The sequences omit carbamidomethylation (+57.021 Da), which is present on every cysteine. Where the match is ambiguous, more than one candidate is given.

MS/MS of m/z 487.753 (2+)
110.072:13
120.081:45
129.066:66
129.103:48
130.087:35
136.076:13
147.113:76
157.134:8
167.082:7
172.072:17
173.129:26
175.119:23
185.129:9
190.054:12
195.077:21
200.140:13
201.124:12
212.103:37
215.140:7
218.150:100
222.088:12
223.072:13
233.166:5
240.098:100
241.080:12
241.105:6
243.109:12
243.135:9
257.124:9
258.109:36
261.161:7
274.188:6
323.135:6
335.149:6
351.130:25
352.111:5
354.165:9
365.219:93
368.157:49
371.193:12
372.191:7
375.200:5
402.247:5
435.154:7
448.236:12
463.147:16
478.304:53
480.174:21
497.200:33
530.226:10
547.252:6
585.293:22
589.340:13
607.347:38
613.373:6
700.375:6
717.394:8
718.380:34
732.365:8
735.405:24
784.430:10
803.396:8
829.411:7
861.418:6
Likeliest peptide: [-17.0265]-QQQELFAK (confident, 99%)
Chemical formula: C44H67N11O14; Theoretical neutral mass: 973.4869 Da; Protein match: Protein Dr1 (DR1, Q01658); Protein's organism: Homo sapiens; Measured neutral mass: 973.491 Da
Ions assigned: imm. F at 120.081, y1-H2O at 129.103, y1-NH3 at 130.087, y1 at 147.113, y2-H2O at 200.140, y2-NH3 at 201.124, a2 at 212.103, int. EL-CO at 215.140, y2 at 218.150, b2-H2O at 222.088, b2-NH3 at 223.072, int. LF-CO at 233.166, b2 at 240.098, int. EL at 243.135, int. QQ at 257.124, int. QE at 258.109, int. LF at 261.161, b3-NH3 at 351.130, y3 at 365.219, b3 at 368.157, int. QEL at 371.193, y4 at 478.304, b4-NH3 at 480.174, b4 at 497.200, y5-H2O at 589.340, y5 at 607.347, y6-H2O at 717.394, y6-NH3 at 718.380, y6 at 735.405

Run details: Sample origin: Homo sapiens. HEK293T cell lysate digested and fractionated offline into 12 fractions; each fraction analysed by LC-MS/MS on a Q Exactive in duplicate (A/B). The digest was prepared with trypsin. Fragmentation type: HCD.